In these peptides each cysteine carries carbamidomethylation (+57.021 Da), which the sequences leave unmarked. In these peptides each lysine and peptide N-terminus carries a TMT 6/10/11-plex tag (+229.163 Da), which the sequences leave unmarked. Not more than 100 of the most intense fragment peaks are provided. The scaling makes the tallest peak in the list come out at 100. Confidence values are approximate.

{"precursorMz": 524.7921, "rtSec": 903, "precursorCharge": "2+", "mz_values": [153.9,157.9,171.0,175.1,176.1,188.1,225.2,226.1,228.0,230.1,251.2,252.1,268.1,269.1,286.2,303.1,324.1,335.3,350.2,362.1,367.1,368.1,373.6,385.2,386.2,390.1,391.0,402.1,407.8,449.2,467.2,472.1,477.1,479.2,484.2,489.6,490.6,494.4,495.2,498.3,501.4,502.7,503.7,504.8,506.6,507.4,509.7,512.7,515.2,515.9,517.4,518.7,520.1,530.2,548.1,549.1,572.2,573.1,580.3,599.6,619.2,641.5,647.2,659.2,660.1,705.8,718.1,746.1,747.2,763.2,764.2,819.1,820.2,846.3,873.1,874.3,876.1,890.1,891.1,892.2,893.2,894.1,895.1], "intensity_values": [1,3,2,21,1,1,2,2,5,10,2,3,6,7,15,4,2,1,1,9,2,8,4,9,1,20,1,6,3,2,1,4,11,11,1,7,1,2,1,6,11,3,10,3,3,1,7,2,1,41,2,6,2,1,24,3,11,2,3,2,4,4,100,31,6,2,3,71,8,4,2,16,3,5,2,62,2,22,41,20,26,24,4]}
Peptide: CSAVVQR
Est. probability: 99%
Mods: only the fixed ones
Theoretical neutral mass: 1047.5698 Da
Error: -0.1 ppm
Share of listed intensity explained: 58%
Organism: Mus musculus
Observed mass: 1047.570 Da
Order not fixed by the main ion series: none
Peak labels:
b(4) 647.2
b(5) 746.1
b(6) 874.3
prec-H2O^2 515.9
y(6) 659.2
b(3) 548.1
y(1) 175.1
b(1) 390.1
y(5) 572.2
b(2) 477.1
y(4) 501.4
y(3)-NH3 385.2
a(1) 362.1
b(5) isotope 747.2
y(6) isotope 660.1
y(3) 402.1
a(4) 619.2
y(2) 303.1
b(3) isotope 549.1
y(1)-NH3 157.9
a(3) 520.1
a(2) 449.2
y(5) isotope 573.1
b(1) isotope 391.0
y(3)-NH3 isotope 386.2

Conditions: organism=Mus musculus. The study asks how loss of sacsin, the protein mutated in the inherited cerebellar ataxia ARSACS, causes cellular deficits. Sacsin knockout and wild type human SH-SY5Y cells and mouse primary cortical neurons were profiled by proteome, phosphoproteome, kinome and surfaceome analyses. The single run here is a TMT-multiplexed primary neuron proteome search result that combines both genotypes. Enzymatic digestion was performed using trypsin. Fragmentation used: CID. Fragment masses are of low resolution, good to about 0.5 m/z.